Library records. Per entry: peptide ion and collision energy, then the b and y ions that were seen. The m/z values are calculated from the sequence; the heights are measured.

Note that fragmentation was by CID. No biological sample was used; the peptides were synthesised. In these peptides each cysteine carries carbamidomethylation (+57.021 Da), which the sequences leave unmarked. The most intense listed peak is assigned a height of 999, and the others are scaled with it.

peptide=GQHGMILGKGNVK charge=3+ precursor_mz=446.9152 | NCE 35
147.113 18 y1
162.077 1 b3(2+)
186.087 76 b2
209.126 1 y4(2+)
246.181 8 y2
256.108 3 b5(2+)
273.174 9 y5(2+)
301.685 52 y6(2+)
312.650 7 b6(2+)
323.146 41 b3
358.227 74 y7(2+)
360.224 9 y3
369.192 14 b7(2+)
380.168 8 b4
397.703 8 b8(2+)
414.769 49 y8(2+)
417.246 92 y4
461.750 5 b9(2+)
480.289 13 y9(2+)
490.261 16 b10(2+)
508.800 421 y10(2+)
511.208 32 b5
545.341 24 y5
547.282 31 b11(2+)
577.329 999 y11(2+)
596.816 44 b12(2+)
602.362 176 y6
624.292 84 b6
641.358 3 y12(2+)
715.446 51 y7
737.376 38 b7
794.398 14 b8
828.530 12 y8
922.493 1 b9
959.571 10 y9
1016.592 7 y10
1093.557 1 b11

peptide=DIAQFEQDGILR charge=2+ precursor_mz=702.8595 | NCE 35
229.118 114 b2
288.203 248 y2
300.155 92 b3
351.201 4 y6(2+)
401.287 62 y3
428.214 136 b4
458.309 255 y4
489.256 24 y8(2+)
553.285 189 y9(2+)
573.336 248 y5
575.282 224 b5
588.804 999 y10(2+)
645.346 41 y11(2+)
701.394 1 y6
830.437 576 y7
832.384 126 b7
947.411 87 b8
977.505 891 y8
1004.432 46 b9
1105.564 169 y9
1117.516 194 b10
1176.601 146 y10
1230.600 112 b11
1289.685 1 y11

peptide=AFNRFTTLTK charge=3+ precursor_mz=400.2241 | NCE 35
147.113 4 y1
181.126 1 y3(2+)
219.113 93 b2
231.650 11 y4(2+)
245.132 16 b4(2+)
248.160 12 y2
282.174 6 y5(2+)
318.666 22 b5(2+)
333.156 3 b3
355.708 47 y6(2+)
361.245 39 y3
369.190 62 b6(2+)
419.714 9 b7(2+)
433.758 12 y7(2+)
462.292 100 y4
489.257 12 b4
490.780 999 y8(2+)
526.780 3 b9(2+)
563.340 44 y5
564.314 176 y9(2+)
636.325 6 b5
710.408 8 y6
737.373 6 b6
838.421 1 b7
951.505 1 b8

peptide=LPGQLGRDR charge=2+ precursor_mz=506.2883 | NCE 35
175.119 465 y1
211.144 19 b2
252.138 1 y4(2+)
268.166 10 b3
290.146 48 y2
308.680 30 y5(2+)
372.709 86 y6(2+)
396.224 79 b4
401.220 615 y7(2+)
419.233 32 b8(2+)
446.247 20 y3
449.746 558 y8(2+)
509.308 2 b5
566.330 6 b6
616.353 42 y5
722.431 37 b7
744.411 21 y6
801.433 35 y7
837.458 999 b8
898.485 8 y8

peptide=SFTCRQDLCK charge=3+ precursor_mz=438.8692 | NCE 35
147.113 2 y1
235.108 113 b2
268.131 1 y4(2+)
307.143 3 y2
326.647 6 b5(2+)
332.160 2 y5(2+)
336.155 9 b3
390.677 9 b6(2+)
410.211 32 y6(2+)
420.228 19 y3
448.190 2 b7(2+)
490.226 89 y7(2+)
496.186 2 b4
504.732 2 b8(2+)
535.254 11 y4
540.750 999 y8(2+)
584.747 14 b9(2+)
614.284 24 y9(2+)
652.287 1 b5
663.313 4 y5
780.346 1 b6
819.414 1 y6
895.373 1 b7
979.445 1 y7
1008.457 1 b8

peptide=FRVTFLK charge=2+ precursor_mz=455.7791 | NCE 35
147.113 140 y1
252.650 1 b4(2+)
260.197 63 y2
304.177 33 b2
304.194 33 y5(2+)
326.184 6 b5(2+)
382.245 22 y6(2+)
382.726 22 b6(2+)
403.245 11 b3
407.265 28 y3
504.293 42 b4
508.313 16 y4
607.381 115 y5
651.361 360 b5
763.482 6 y6
764.445 999 b6

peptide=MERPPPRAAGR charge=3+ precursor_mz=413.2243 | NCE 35
152.092 14 y3(2+)
175.119 356 y1
209.099 118 b3(2+)
232.140 97 y2
257.626 64 b4(2+)
261.090 231 b2
303.178 217 y3
306.152 295 b5(2+)
314.188 150 y6(2+)
354.679 343 b6(2+)
362.714 641 y7(2+)
374.215 999 y4
417.191 179 b3
432.729 382 b7(2+)
468.248 353 b8(2+)
503.766 188 b9(2+)
514.244 240 b4
530.316 12 y5
532.277 792 b10(2+)
553.812 68 y10(2+)
611.297 118 b5
627.369 108 y6
708.350 14 b6
724.421 61 y7
977.575 17 y9

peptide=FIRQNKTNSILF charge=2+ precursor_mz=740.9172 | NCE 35
261.160 75 b2
279.170 89 y2
392.254 17 y3
394.232 48 b6(2+)
417.261 250 b3
444.756 47 b7(2+)
479.286 53 y4
501.778 156 b8(2+)
532.790 18 y9(2+)
545.294 224 b9(2+)
545.319 224 b4
593.329 510 y5
601.836 754 b10(2+)
610.841 75 y10(2+)
658.378 999 b11(2+)
659.362 449 b5
667.383 185 y11(2+)
694.377 43 y6
787.457 416 b6
822.472 23 y7
888.505 127 b7
936.515 17 y8
1002.548 144 b8
1064.573 21 y9
1089.580 66 b9
1202.664 102 b10
1220.675 19 y10
1333.759 1 y11

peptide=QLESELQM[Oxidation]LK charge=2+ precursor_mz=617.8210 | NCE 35
242.150 141 b2
260.197 145 y2
324.691 8 y5(2+)
371.193 155 b3
389.212 38 y6(2+)
407.232 522 y3
432.728 107 y7(2+)
458.225 24 b4
497.250 199 y8(2+)
535.291 887 y4
587.267 162 b5
648.375 999 y5
700.351 95 b6
777.417 339 y6
828.410 84 b7
864.450 876 y7
975.445 46 b8
993.492 563 y8
1088.529 95 b9
1106.576 23 y9

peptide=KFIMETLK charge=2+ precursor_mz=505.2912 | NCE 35
147.113 22 y1
245.647 1 y4(2+)
260.197 27 y2
276.171 41 b2
311.167 4 y5(2+)
325.173 1 b5(2+)
361.245 94 y3
367.709 9 y6(2+)
375.696 9 b6(2+)
389.255 34 b3
432.238 3 b7(2+)
441.244 11 y7(2+)
490.287 46 y4
520.295 13 b4
621.328 160 y5
649.338 70 b5
734.412 428 y6
750.385 33 b6
863.470 148 b7
881.480 999 y7